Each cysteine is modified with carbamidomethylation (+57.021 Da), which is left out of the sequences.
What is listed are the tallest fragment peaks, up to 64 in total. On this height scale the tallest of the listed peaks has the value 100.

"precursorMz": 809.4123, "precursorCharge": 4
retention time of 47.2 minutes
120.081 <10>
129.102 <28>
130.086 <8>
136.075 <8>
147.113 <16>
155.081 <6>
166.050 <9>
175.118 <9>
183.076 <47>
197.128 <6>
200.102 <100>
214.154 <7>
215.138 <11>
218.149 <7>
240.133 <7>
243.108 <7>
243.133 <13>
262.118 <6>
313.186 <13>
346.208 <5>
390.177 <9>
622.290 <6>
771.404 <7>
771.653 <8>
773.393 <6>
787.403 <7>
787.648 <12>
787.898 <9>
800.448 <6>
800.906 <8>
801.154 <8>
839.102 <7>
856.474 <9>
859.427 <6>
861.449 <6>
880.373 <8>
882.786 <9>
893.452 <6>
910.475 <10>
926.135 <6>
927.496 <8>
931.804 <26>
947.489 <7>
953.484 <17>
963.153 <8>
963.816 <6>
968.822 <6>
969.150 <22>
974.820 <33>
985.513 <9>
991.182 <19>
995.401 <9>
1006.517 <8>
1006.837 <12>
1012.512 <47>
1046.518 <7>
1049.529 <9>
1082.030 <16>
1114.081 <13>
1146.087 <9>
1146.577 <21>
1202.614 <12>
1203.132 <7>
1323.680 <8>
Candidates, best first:
1. AQLEFNQIKAEIERKLAEKDEEM(ox)EQAK [0.99]
Share of listed intensity explained: 61% | Bond coverage: 14 of 26
Ions assigned:
- imm(F), 120.081
- y1-H2O, 129.102
- y1-NH3, 130.086
- y1, 147.113
- b2-NH3, 183.076
- b2, 200.102
- internal-LE-CO, 215.138
- y2, 218.149
- internal-NQ, 243.108
- internal-LE, 243.133
- internal-FN, 262.118
- b3, 313.186
- y3, 346.208
- internal-FNQ, 390.177
- y5, 622.290
- y7, 880.373
- y22^3+, 882.786
- y23^3+, 931.804
- b24^3+, 963.816
- y24^3+, 974.820
- y8, 995.401
- b25^3+, 1006.517
- y25^3+, 1012.512
- y17^2+, 1046.518
- y18^2+, 1082.030
- y19-CH4SO^2+, 1114.081
- y19^2+, 1146.087
- y20^2+, 1202.614
- y22^2+, 1323.680

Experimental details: Source organism: Homo sapiens. Experimental condition: clinical group: histologically normal; time: fetal; material: heart; extract: basic reversed-phase peptide fractionation; method: basic reversed-phase fractionation, LTQ Orbitrap Elite; fraction: 13. Proteins were cut into peptides with trypsin. The experiment used HCD for fragmentation.